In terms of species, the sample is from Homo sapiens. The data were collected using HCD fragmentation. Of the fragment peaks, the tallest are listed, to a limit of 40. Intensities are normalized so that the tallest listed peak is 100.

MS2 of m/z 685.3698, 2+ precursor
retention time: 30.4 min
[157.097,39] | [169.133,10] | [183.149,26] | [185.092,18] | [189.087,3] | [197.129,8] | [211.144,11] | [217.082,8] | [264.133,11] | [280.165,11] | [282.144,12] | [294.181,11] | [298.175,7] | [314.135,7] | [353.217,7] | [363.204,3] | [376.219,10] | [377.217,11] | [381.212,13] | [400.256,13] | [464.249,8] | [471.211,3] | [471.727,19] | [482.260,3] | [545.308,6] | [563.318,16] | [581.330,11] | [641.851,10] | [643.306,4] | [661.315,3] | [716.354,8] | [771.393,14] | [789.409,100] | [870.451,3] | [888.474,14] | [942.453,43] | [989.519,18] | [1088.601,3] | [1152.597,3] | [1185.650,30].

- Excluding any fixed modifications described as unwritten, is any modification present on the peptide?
  No, none to report.

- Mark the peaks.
  376.219 (y3 +TQK), 789.409 (y8), 888.474 (y9 +V), 989.519 (y10 +T), 1088.601 (y11 +V), 1185.650 (y12 +P), 641.851 (y13^2+ +P), 185.092 (b2 +SP), 282.144 (b3 +P), 381.212 (b4 +V), 482.260 (b5 +T), 581.330 (b6 +V), 771.393 (y8-18), 264.133 (b3-18), 363.204 (b4-18), 464.249 (b5-18), 563.318 (b6-18), 157.097 (a2), 353.217 (a4), 169.133 (internal PV-28), 189.087 (internal ST), 197.129 (internal PV), 280.165 (internal PVT-18), 294.181 (internal PPV), 298.175 (internal PVT)

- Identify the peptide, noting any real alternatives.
  SPPVTVPGSTATQK
Certainty: 99%